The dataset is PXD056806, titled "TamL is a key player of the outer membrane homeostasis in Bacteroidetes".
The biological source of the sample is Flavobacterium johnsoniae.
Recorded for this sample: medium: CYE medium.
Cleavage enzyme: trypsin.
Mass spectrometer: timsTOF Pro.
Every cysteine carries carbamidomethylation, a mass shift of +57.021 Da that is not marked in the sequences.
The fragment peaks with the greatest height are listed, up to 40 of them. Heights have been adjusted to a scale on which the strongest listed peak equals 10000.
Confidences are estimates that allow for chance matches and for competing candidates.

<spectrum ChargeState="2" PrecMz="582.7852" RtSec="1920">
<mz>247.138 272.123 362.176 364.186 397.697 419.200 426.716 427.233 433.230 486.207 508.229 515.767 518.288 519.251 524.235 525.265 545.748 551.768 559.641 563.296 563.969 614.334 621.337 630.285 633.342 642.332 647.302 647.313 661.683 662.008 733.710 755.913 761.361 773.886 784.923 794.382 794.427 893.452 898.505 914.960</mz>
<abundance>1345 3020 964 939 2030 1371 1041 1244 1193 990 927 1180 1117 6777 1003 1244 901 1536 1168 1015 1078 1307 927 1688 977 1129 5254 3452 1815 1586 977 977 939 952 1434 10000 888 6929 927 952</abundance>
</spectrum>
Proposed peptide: DGVVFQGTDAR (99%)
Modified residues: none; Formula: C49H77N15O18; Explained intensity: 47%; Cleavages seen: 5 of 10; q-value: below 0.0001; Residues the ladder does not order: G2-V3, G7-R11
Peaks accounted for:
m/z 794.38: y7
m/z 893.45: y8
m/z 519.25: y5
m/z 647.31: y6
m/z 272.12: b3
m/z 397.70: y7^2
m/z 630.29: y6-NH3
m/z 525.27: y10^2